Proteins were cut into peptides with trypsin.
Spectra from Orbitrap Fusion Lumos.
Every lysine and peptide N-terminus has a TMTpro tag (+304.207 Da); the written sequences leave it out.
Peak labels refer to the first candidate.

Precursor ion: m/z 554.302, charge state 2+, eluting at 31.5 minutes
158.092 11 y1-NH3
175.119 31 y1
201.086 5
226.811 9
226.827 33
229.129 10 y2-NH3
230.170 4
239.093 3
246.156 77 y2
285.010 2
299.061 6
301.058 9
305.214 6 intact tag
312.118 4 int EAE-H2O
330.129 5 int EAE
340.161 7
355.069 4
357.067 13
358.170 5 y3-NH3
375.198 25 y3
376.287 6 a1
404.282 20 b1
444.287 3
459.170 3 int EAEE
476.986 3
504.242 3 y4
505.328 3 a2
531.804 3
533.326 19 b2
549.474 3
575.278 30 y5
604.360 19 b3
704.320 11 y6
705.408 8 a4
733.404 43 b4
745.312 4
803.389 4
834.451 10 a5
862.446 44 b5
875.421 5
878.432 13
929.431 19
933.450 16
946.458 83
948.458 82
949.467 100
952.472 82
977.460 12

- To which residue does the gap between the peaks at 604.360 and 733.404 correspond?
  Gap 129.044: glutamate (E), residue mass 129.043.

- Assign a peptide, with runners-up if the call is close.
  VEAEEAR
Match probability: 0.99

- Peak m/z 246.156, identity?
  What appears at m/z 246.156 is y2, namely the last 2 residues (AR), charge 1+.